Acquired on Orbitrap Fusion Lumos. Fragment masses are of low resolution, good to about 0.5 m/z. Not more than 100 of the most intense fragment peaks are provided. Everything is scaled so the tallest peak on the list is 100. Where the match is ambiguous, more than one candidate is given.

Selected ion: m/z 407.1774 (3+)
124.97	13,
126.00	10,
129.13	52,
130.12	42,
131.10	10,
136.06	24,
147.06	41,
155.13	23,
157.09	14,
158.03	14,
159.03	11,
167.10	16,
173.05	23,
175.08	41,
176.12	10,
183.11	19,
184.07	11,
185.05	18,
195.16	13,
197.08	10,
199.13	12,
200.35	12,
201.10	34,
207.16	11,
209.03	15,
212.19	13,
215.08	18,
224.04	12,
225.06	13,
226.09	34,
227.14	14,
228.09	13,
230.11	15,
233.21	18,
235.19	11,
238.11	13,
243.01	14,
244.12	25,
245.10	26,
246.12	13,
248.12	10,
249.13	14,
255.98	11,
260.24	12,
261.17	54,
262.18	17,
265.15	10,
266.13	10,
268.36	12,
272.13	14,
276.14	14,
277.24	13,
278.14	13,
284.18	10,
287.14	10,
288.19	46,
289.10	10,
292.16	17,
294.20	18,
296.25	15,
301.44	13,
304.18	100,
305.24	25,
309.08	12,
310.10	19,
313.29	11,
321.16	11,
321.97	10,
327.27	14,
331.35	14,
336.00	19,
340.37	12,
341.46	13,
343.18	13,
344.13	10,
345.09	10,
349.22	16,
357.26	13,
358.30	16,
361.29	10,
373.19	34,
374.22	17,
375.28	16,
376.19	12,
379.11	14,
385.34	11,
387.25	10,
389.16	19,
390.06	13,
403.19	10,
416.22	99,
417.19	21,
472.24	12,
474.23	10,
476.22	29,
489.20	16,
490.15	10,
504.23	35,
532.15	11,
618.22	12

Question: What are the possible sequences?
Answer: RFS[Phospho]MEDLNK 99%

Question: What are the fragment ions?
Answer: 129.13 (a1 or y1-18), 147.06 (y1), 261.17 (y2), 304.18 (b2), 373.19 (b3-98), 489.20 (y4), 504.23 (b4-98), 618.22 (y5)

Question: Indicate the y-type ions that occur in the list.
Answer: y1, y2, y4 and y5.

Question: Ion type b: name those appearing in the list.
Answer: b2.